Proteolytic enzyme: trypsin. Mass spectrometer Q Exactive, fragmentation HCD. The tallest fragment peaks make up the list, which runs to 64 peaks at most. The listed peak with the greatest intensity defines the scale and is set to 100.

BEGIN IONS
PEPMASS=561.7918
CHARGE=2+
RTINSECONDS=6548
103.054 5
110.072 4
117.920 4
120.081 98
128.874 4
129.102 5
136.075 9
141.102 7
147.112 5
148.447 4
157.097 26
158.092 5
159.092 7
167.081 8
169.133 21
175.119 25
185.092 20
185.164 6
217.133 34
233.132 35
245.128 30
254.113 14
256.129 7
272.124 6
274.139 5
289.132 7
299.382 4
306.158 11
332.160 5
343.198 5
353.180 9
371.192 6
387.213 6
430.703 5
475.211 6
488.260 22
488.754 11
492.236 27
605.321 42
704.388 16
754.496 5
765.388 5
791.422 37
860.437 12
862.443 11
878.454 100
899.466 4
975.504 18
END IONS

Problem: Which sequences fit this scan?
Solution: FPSSVIWMR
Match confidence: 0.99
Close rivals: none close

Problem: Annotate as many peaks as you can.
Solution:
F immonium 120.081
int(PS-CO) 157.097
y1-NH3 158.092
W immonium 159.092
int(PS-H2O) 167.081
y1 175.119
int(PS) 185.092
a2 217.133
b2 245.128
int(PSS-H2O) 254.113
int(SSV-H2O) 256.129
int(PSS) 272.124
int(SSV) 274.139
y2-NH3 289.132
y2 306.158
b3 332.160
int(PSSV) 371.192
y6-H2O^2+ 387.213
y3-NH3 475.211
y8^2+ 488.260
y3 492.236
y4 605.321
y5 704.388
y6 791.422
y7-H2O 860.437
y7 878.454
y8 975.504

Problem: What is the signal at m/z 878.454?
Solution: Peak m/z 878.454 -> y7: the last 7 residues (SSVIWMR), charge 1+.

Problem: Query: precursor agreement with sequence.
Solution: A theoretical m/z of 561.7919 puts the error at -0.1 ppm.